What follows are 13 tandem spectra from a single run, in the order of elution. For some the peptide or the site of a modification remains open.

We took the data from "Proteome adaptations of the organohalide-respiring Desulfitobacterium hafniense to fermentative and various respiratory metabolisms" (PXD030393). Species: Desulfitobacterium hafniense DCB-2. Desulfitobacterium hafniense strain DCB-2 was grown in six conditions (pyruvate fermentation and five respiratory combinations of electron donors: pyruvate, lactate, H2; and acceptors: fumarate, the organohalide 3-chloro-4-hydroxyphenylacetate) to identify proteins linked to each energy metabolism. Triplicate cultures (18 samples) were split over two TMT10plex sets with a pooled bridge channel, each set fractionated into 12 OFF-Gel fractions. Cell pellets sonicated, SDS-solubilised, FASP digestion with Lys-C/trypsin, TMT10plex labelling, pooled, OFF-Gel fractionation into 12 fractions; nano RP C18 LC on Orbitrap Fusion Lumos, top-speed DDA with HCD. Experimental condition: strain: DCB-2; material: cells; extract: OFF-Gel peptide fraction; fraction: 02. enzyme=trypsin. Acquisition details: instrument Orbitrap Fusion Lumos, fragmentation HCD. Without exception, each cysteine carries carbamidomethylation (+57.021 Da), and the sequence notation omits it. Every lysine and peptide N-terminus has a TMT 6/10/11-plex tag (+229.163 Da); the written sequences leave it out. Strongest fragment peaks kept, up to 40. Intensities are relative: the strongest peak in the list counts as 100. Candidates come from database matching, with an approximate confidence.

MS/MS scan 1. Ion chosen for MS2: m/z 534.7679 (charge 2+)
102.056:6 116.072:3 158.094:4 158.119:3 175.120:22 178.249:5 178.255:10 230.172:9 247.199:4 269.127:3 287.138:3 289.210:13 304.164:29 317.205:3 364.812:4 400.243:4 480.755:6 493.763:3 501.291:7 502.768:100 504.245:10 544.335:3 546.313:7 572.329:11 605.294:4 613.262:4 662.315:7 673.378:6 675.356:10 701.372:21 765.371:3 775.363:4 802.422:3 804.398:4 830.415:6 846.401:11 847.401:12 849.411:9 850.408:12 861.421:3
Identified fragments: 175.120 y1 | 304.164 y2 | 504.245 y4 | 605.294 y5 | 317.205 b1 | 765.371 b5 | 158.094 y1-NH3 | 287.138 y2-NH3 | 400.243 b2-CH4SO | 501.291 b3-CH4SO | 572.329 b4-CH4SO | 701.372 b5-CH4SO | 830.415 b6-CH4SO | 289.210 a1 | 502.768 p-CH4SO++ | 102.056 Imm-E | 230.172 tag ion
Likeliest peptide: SM[+15.9949]TAEER (0.99)
Modifications: oxidation on M2; Monoisotopic mass: 1067.5120 Da; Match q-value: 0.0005; Protein: Signal recognition particle protein (ffh, B8FRL7); Organism: Desulfitobacterium hafniense; Precursor neutral mass: 1067.521 Da

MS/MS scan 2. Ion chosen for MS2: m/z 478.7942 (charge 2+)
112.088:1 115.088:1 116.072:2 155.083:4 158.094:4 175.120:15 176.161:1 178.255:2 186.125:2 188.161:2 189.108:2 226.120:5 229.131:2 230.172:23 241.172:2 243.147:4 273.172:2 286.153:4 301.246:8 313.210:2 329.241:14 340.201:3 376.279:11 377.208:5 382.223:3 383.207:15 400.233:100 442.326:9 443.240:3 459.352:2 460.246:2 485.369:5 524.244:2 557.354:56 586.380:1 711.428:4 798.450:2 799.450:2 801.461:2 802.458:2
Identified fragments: 175.120 y1 | 400.233 y4 | 329.241 b1 | 442.326 b2 | 557.354 b3 | 711.428 b5 | 158.094 y1-NH3 | 229.131 y2-NH3 | 286.153 y3-NH3 | 382.223 y4-H2O | 383.207 y4-NH3 | 301.246 a1 | 155.083 internal PG | 226.120 internal PGA | 112.088 Imm-R-NH3 | 230.172 tag ion
Likeliest peptide: VLDPGAR (0.95)
Modifications: only the fixed ones; Monoisotopic mass: 955.5654 Da; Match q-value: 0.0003; Protein: CO dehydrogenase/acetyl-CoA synthase delta subunit, TIM barrel (Dhaf_2796, B8FXA1); Organism: Desulfitobacterium hafniense; Precursor neutral mass: 955.574 Da

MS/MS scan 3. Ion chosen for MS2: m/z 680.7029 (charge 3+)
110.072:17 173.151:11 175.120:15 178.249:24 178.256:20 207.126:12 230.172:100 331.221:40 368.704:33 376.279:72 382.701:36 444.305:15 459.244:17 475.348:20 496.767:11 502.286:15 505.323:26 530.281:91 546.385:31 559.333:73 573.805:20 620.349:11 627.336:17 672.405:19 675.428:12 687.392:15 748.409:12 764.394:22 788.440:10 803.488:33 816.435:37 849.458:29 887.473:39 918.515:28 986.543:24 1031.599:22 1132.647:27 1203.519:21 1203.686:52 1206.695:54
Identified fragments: 376.279 y1 | 505.323 y2 | 620.349 y3 | 748.409 y4 | 849.458 y5 | 459.244 b2 | 530.281 b3 | 627.336 b4 | 764.394 b5 | 382.701 b5++ | 573.805 y8-NH3++ | 502.286 a3 | 110.072 Imm-H | 230.172 tag ion
Likeliest peptide: DNAPHINSITQDEK (0.99)
Modifications: only the fixed ones; Monoisotopic mass: 2039.0689 Da; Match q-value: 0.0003; Protein: CoA-substrate-specific enzyme activase (Dhaf_2933, B8FYN3); Organism: Desulfitobacterium hafniense; Precursor neutral mass: 2039.087 Da

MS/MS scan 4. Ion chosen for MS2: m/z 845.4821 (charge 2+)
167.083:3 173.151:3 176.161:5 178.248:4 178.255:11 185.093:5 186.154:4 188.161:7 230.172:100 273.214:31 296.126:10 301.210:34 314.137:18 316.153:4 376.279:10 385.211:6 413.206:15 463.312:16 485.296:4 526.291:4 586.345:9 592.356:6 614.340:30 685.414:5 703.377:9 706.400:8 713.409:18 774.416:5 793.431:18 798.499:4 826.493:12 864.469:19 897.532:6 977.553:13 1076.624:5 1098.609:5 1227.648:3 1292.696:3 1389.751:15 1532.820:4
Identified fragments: 376.279 y1 | 463.312 y2 | 592.356 y3 | 706.400 y4 | 793.431 y5 | 864.469 y6 | 977.553 y7 | 1076.624 y8 | 1292.696 y10 | 1389.751 y11 | 301.210 b1 | 485.296 b3 | 614.340 b4 | 713.409 b5 | 826.493 b6 | 897.532 b7 | 1098.609 b9 | 1227.648 b10 | 273.214 a1 | 586.345 a4 | 685.414 a5 | 798.499 a6 | 167.083 internal PS-H2O | 185.093 internal PS | 296.126 internal PSE-H2O | 314.137 internal PSE | 316.153 internal SEV | 413.206 internal PSEV | 526.291 internal PSEVI | 230.172 tag ion
Likeliest peptide: APSEVIASNESK (0.99)
Modifications: only the fixed ones; Monoisotopic mass: 1688.9351 Da; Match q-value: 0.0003; Protein: Putative cell wall binding repeat 2-containing protein (Dhaf_4483, B8FWI6); Organism: Desulfitobacterium hafniense; Precursor neutral mass: 1688.950 Da

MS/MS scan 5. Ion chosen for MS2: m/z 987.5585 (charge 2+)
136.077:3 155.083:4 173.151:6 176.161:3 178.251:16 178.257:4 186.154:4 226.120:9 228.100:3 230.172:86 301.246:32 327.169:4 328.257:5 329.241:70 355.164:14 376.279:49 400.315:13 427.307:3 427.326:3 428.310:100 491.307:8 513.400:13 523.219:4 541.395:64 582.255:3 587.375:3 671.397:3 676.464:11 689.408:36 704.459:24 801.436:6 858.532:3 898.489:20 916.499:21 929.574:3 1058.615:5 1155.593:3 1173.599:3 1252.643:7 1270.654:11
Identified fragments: 376.279 y1 | 491.307 y2 | 689.408 y4 | 916.499 y6 | 1173.599 y9 | 1270.654 y10 | 329.241 b1 | 428.310 b2 | 541.395 b3 | 704.459 b4 | 858.532 b6 | 929.574 b7 | 1058.615 b8 | 671.397 y4-H2O | 898.489 y6-H2O | 1155.593 y9-H2O | 1252.643 y10-H2O | 301.246 a1 | 400.315 a2 | 513.400 a3 | 676.464 a4 | 155.083 internal PG | 226.120 internal PGA | 228.100 internal P[+15.9949]N | 355.164 internal PGAE | 582.255 internal PGAEP[+15.9949]N | 136.077 Imm-Y | 230.172 tag ion
Likeliest peptide: VVIYPGAEP[+15.9949]NPTDK (0.70)
Precursor neutral mass: 1973.102 Da

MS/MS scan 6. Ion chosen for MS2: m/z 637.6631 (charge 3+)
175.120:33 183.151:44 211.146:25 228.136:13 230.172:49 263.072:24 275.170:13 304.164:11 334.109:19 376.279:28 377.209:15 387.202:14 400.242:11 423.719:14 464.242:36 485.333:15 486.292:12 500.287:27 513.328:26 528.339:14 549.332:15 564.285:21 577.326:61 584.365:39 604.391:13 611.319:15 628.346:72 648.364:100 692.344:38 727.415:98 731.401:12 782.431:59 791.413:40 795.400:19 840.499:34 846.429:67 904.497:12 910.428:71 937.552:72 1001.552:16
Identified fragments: 175.120 y1 | 304.164 y2 | 564.285 y4 | 692.344 y5 | 791.413 y6 | 904.497 y7 | 1001.552 y8 | 795.400 b5 | 910.428 b6 | 500.287 y4-CH4SO | 628.346 y5-CH4SO | 727.415 y6-CH4SO | 387.202 y6-H2O++ | 840.499 y7-CH4SO | 937.552 y8-CH4SO | 230.172 tag ion
Likeliest peptide: MSLAM[+31.9898]DPLVQLM[+15.9949]ER (0.45); or M[+31.9898]SLAMDPLVQLM[+15.9949]ER (0.40)
Localization is not certain.
Protein: Putative aminopeptidase (Dhaf_2391, B8FTI6); Organism: Desulfitobacterium hafniense; Precursor neutral mass: 1909.967 Da

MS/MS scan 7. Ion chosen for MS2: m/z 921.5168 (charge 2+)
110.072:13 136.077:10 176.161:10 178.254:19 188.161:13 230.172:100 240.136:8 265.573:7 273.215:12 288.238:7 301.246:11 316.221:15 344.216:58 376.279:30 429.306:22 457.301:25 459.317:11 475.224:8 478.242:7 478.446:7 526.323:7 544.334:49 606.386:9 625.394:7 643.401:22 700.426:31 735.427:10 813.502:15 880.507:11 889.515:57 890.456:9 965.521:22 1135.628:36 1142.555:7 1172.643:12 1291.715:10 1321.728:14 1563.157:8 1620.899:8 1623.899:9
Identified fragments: 376.279 y1 | 344.216 b1 | 457.301 b2 | 544.334 b3 | 643.401 b4 | 700.426 b5 | 1172.643 b9 | 459.317 y2-CH4SO | 606.386 y3-CH4SO | 735.427 y4-CH4SO | 965.521 y6-CH4SO | 1135.628 y8-CH4SO | 1321.728 y10-CH4SO | 526.323 b3-H2O | 625.394 b4-H2O | 316.221 a1 | 429.306 a2 | 889.515 p-CH4SO++ | 230.172 tag ion
Likeliest peptide: NISVGITEEFM[+15.9949]K (0.99)
Modifications: oxidation on M11; Monoisotopic mass: 1841.0010 Da; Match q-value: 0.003; Protein: Ribonucleoside-diphosphate reductase (Dhaf_0267, B8G0R6); Organism: Desulfitobacterium hafniense; Precursor neutral mass: 1841.019 Da

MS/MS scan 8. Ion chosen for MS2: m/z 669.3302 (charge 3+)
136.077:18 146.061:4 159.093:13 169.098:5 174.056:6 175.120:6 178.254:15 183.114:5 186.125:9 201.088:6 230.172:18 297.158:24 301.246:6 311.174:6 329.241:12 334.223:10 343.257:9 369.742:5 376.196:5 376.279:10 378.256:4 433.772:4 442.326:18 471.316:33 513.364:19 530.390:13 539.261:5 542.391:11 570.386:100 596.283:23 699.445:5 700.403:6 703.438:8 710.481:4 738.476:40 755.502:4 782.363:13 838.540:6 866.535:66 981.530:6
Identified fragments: 175.120 y1 | 376.196 y3 | 539.261 y4 | 596.283 y5 | 782.363 y6 | 329.241 b1 | 442.326 b2 | 513.364 b3 | 703.438 b4 | 981.530 b6 | 301.246 a1 | 136.077 Imm-Y | 159.093 Imm-W | 230.172 tag ion
Likeliest peptide: VLAW[+3.9949]YDNEWGYSNR (0.85)
Modifications: oxidation to kynurenine on W4; Monoisotopic mass: 2004.9533 Da; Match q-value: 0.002; Precursor neutral mass: 2004.969 Da

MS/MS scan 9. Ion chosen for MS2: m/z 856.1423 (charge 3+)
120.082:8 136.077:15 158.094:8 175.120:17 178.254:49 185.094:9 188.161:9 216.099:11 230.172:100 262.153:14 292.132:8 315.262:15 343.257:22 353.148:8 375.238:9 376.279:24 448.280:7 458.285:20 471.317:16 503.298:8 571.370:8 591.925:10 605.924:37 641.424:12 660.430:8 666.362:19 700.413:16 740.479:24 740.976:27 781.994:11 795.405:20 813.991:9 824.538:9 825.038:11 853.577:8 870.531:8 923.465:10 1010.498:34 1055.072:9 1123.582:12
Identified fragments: 376.279 y1 | 660.430 y4 | 1055.072 y16++ | 343.257 b1 | 458.285 b2 | 571.370 b3 | 700.413 b4 | 315.262 a1 | 120.082 Imm-F | 230.172 tag ion
Likeliest peptide: IDIELGW[+31.9898]RPTTSFENGIK (0.35)
Precursor neutral mass: 2565.405 Da

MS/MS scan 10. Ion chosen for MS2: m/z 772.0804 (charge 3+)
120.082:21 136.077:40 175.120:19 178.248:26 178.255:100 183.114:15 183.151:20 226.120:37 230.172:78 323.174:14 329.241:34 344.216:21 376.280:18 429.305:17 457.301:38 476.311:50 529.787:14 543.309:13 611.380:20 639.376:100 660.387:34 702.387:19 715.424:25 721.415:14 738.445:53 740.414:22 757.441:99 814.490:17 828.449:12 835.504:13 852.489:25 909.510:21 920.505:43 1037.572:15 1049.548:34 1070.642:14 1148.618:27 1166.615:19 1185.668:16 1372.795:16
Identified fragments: 175.120 y1 | 660.387 y5 | 757.441 y6 | 920.505 y7 | 1049.548 y8 | 1148.618 y9 | 329.241 b1 | 476.311 b2 | 639.376 b3 | 738.445 b4 | 852.489 b5 | 909.510 b6 | 1037.572 b7 | 1166.615 b8 | 740.414 y6-NH3 | 611.380 a3 | 226.120 internal PQ | 323.174 internal PPQ | 120.082 Imm-F | 136.077 Imm-Y | 230.172 tag ion
Likeliest peptide: VFYVNGQEVEYPPQIFR (0.99)
Modifications: only the fixed ones; Monoisotopic mass: 2313.1997 Da; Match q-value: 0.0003; Protein: Cell division protein (Dhaf_2994, B8FYU4); Organism: Desulfitobacterium hafniense; Precursor neutral mass: 2313.219 Da

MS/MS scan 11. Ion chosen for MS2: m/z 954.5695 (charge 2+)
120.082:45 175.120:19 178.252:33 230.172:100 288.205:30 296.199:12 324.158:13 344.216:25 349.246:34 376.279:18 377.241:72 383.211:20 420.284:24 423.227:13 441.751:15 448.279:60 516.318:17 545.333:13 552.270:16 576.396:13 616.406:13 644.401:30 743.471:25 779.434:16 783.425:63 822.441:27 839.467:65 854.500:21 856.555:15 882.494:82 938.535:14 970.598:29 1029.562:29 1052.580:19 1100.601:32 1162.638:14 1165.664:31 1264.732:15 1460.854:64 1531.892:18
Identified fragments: 175.120 y1 | 288.205 y2 | 516.318 y4 | 839.467 y7 | 938.535 y8 | 1052.580 y9 | 1165.664 y10 | 1264.732 y11 | 1460.854 y13 | 1531.892 y14 | 377.241 b1 | 448.279 b2 | 545.333 b3 | 644.401 b4 | 743.471 b5 | 856.555 b6 | 970.598 b7 | 822.441 y7-NH3 | 349.246 a1 | 420.284 a2 | 616.406 a4 | 296.199 internal PVV | 324.158 internal PPE | 423.227 internal VPPE | 552.270 internal PPEVE | 120.082 Imm-F | 230.172 tag ion
Likeliest peptide: FAPVVLNVPPEVELR (0.99)
Modifications: only the fixed ones; Monoisotopic mass: 1907.1083 Da; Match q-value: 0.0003; Protein: Redox-sensing transcriptional repressor Rex (rex, B8FVF9); Organism: Desulfitobacterium hafniense; Precursor neutral mass: 1907.124 Da

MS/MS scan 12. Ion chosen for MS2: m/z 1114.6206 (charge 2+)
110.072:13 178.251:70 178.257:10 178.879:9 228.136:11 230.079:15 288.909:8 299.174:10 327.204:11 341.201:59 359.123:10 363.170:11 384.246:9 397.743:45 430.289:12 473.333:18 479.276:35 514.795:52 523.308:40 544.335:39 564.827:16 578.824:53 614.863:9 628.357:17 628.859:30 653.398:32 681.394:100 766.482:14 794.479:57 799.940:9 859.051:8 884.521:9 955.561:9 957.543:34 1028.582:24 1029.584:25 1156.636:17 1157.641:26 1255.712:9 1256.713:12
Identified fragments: 430.289 b2 | 544.335 b3 | 681.394 b4 | 794.479 b5 | 957.543 b6 | 1028.582 b7 | 1156.636 b8 | 1255.712 b9 | 628.357 b9++ | 653.398 a4 | 766.482 a5 | 299.174 internal AQV | 327.204 internal VIN | 359.123 internal NDE | 363.170 internal YAQ | 110.072 Imm-H | 1029.584 b7 isotope | 1256.713 b9 isotope
Likeliest peptide: SLNHIYAQVINDELGVTL (0.90)
Modifications: only the fixed ones; Monoisotopic mass: 2227.2051 Da; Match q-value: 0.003; Protein: Large ribosomal subunit protein uL18 (rplR, B8G1Y2); Organism: Desulfitobacterium hafniense; Precursor neutral mass: 2227.227 Da

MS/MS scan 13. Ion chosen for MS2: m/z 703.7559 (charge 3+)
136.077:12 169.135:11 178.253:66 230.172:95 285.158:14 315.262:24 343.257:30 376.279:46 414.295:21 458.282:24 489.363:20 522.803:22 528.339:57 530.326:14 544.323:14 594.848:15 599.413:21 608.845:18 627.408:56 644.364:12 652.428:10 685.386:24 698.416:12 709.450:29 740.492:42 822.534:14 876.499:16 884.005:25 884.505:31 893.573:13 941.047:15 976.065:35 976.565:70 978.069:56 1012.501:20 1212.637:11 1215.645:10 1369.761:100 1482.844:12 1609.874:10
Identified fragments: 376.279 y1 | 489.363 y2 | 652.428 y3 | 709.450 y4 | 822.534 y5 | 893.573 y6 | 522.803 y7++ | 1369.761 y10 | 685.386 y10++ | 1482.844 y11 | 884.005 y14++ | 343.257 b1 | 414.295 b2 | 528.339 b3 | 627.408 b4 | 740.492 b5 | 315.262 a1 | 599.413 a4 | 285.158 internal ANV | 136.077 Imm-Y | 230.172 tag ion | 884.505 y14++ isotope
Likeliest peptide: LANVIPVEEALGYLK with a sodium ion in place of a proton (+21.982 Da) (unlocalised) (0.90)
Protein: Pyruvate:ferredoxin oxidoreductase (Dhaf_0054, B8FY18); Organism: Desulfitobacterium hafniense; Precursor neutral mass: 2108.246 Da